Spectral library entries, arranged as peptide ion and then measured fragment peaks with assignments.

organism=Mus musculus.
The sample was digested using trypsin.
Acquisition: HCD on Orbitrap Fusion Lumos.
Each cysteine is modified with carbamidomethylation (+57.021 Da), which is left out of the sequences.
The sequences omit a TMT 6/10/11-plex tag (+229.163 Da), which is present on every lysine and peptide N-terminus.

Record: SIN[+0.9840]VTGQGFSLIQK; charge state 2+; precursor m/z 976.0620
• 110.0710 / 0.17
• 120.0802 / 0.05 "imm. F"
• 136.0750 / 0.04
• 176.1587 / 0.04
• 178.2416 / 0.07
• 178.2482 / 0.08
• 188.1589 / 0.09
• 230.1693 / 0.69 "whole tag"
• 248.1797 / 0.57
• 253.0916 / 0.06
• 289.2060 / 0.09 "a1"
• 317.2007 / 0.24 "b1"
• 376.2740 / 0.32 "y1"
• 402.2901 / 0.08 "a2"
• 430.2850 / 0.15 "b2"
• 473.3267 / 0.05
• 477.3216 / 0.05
• 487.3055 / 0.05 "y2-NH3"
• 504.3322 / 0.23 "y2"
• 545.3115 / 1.00 "b3"
• 548.3583 / 0.06
• 616.3839 / 0.04 "a4"
• 617.4183 / 0.14 "y3"
• 619.3948 / 0.04
• 644.3796 / 0.23 "b4"
• 730.4974 / 0.05 "y4"
• 745.4272 / 0.16 "b5"
• 802.4511 / 0.09 "b6"
• 817.5333 / 0.10 "y5"
• 819.4728 / 0.06
• 902.5107 / 0.05 "a7"
• 930.5078 / 0.13 "b7"
• 964.6007 / 0.04 "y6"
• 987.5283 / 0.13 "b8"
• 1021.6228 / 0.07 "y7"
• 1107.6029 / 0.04
• 1134.5968 / 0.05 "b9"
• 1207.7020 / 0.04
• 1221.6251 / 0.05 "b10"
• 1222.6342 / 0.06 "b10 M+1"
P(correct): 99%